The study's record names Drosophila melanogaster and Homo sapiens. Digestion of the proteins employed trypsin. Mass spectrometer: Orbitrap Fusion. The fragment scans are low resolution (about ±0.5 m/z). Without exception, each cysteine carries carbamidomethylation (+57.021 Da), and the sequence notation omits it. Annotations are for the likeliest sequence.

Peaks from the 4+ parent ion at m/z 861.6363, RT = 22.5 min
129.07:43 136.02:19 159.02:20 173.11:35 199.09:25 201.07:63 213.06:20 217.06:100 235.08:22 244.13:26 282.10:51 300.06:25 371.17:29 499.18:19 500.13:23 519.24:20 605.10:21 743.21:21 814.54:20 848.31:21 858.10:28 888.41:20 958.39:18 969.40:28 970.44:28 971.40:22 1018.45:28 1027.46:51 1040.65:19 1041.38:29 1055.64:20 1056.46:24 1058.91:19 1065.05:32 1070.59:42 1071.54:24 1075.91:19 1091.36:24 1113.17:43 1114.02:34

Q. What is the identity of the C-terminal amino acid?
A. Serine (S)

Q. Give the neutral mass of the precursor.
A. Neutral mass = 4 × (m/z − 1.00728) = 3442.516 Da.

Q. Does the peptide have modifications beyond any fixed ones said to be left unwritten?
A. No reportable modification.

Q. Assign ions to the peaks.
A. 235.08 = y2, 605.10 = y6, 848.31 = y8, 1091.36 = y10, 201.07 = b2, 300.06 = b3, 371.17 = b4, 814.54 = b15^2+, 888.41 = b16^2+, 969.40 = b17^2+, 1027.46 = b18^2+, 1055.64 = b19^2+, 1113.17 = b20^2+, 217.06 = y2-18, 958.39 = y9-18, 282.10 = b3-18, 173.11 = a2, 1070.59 = b10 or b29^3+, 136.02 = imm Y

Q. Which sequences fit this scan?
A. {"ISVADEDKLVDAKNEFYDGDQDQDKPDSAES": "99%"}